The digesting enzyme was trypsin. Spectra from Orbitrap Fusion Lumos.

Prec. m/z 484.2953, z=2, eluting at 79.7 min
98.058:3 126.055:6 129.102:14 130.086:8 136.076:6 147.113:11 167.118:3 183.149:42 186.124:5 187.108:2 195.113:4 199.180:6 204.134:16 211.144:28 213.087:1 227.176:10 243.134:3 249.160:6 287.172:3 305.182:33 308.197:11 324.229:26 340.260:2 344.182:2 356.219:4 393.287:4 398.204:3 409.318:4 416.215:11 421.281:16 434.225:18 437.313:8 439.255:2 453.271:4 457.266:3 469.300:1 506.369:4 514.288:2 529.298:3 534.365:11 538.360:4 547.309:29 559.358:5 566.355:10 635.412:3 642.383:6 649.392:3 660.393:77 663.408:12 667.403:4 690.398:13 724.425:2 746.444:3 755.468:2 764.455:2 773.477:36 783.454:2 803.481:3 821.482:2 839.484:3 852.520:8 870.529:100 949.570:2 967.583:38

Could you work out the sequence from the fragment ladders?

The precursor appears at m/z 484.2953 with charge 2+; its neutral mass is 966.576 Da.

Reading from the C-terminal end, the y series starts at water plus a proton (19.018):
y1 147.113: +128.095 = K
y2 204.134: +57.021 = G
y3 305.182: +101.048 = T
y4 434.225: +129.043 = E
y5 547.309: +113.084 = L/I
y6 660.393: +113.084 = L/I
y7 773.477: +113.084 = L/I
y8 870.529: +97.052 = P
End of the y ladder to MH+: 97.05 = P

From the N-terminus, the b series, with one proton (1.007) as its origin:
b2 195.113: +194.106 = a mass that would fit P + P
b3 308.197: +113.084 = L/I
b4 421.281: +113.084 = L/I
b5 534.365: +113.084 = L/I
b6 663.408: +129.043 = E
b7 764.455: +101.047 = T
b8 821.482: +57.027 = G
The last b ion falls 128.09 short of MH+ minus water, which corresponds to K

The matched sequence, PPILLETGK, has a theoretical mass of 966.575 Da. Telling L from I takes more than these masses.

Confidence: almost certain, 99%
Ion assignments:
- y1-H2O, 129.102
- y1-NH3, 130.086
- y1, 147.113
- a2, 167.118
- int. PI-CO, 183.149
- y2-H2O, 186.124
- y2-NH3, 187.108
- b2, 195.113
- int. IL-CO, 199.180
- y2, 204.134
- int. PI, 211.144
- int. IL, 227.176
- int. LE, 243.134
- y3-H2O, 287.172
- y3, 305.182
- b3, 308.197
- int. PIL, 324.229
- int. ILL, 340.260
- int. LET, 344.182
- int. LLE, 356.219
- a4, 393.287
- y4-H2O, 416.215
- b4, 421.281
- y4, 434.225
- int. PILL, 437.313
- int. LLET, 457.266
- int. ILLE, 469.300
- a5, 506.369
- y5-H2O, 529.298
- b5, 534.365
- y5, 547.309
- int. PILLE, 566.355
- a6, 635.412
- y6-H2O, 642.383
- y6, 660.393
- b6, 663.408
- int. PILLET, 667.403
- b7-H2O, 746.444
- y7-H2O, 755.468
- b7, 764.455
- y7, 773.477
- b8, 821.482
- y8-H2O, 852.520
- y8, 870.529
- p, 967.583